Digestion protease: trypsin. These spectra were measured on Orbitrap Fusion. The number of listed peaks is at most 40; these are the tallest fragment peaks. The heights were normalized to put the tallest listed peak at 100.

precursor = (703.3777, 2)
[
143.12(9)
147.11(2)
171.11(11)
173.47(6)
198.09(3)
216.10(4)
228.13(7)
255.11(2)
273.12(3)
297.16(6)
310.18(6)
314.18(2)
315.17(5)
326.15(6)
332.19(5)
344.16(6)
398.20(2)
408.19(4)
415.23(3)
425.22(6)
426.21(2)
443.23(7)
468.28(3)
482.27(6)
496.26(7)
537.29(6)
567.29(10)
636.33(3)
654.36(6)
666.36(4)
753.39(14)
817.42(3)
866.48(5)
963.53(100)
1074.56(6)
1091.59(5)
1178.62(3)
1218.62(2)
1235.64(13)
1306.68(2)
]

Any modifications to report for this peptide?
None to report.

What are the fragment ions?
[(147.11, "y1"), (310.18, "y2"), (496.26, "y3"), (567.29, "y4"), (666.36, "y5"), (753.39, "y6"), (866.48, "y7"), (963.53, "y8"), (482.27, "y8 2+"), (1091.59, "y9"), (1178.62, "y10"), (1235.64, "y11"), (1306.68, "y12"), (171.11, "b2"), (228.13, "b3"), (315.17, "b4"), (443.23, "b5"), (1074.56, "y9-NH3"), (537.29, "y9-H2O 2+"), (1218.62, "y11-NH3"), (297.16, "b4-H2O"), (425.22, "b5-H2O"), (636.33, "b7-NH3"), (143.12, "a2"), (415.23, "a5"), (198.09, "internal-SQ-H2O"), (216.10, "internal-SQ"), (255.11, "internal-GSQ-H2O"), (273.12, "internal-GSQ"), (344.16, "internal-AGSQ"), (468.28, "internal-PISVA"), (654.36, "internal-PISVAW")]

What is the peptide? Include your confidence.
VAGSQPISVAWYK (confidence 99%)

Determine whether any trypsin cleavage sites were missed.
No site was missed.

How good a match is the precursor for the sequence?
By calculation the m/z is 703.3774, which means an error of +0.5 ppm.

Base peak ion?
At m/z 963.53: y8, corresponding to the last 8 residues (PISVAWYK), charge 1+.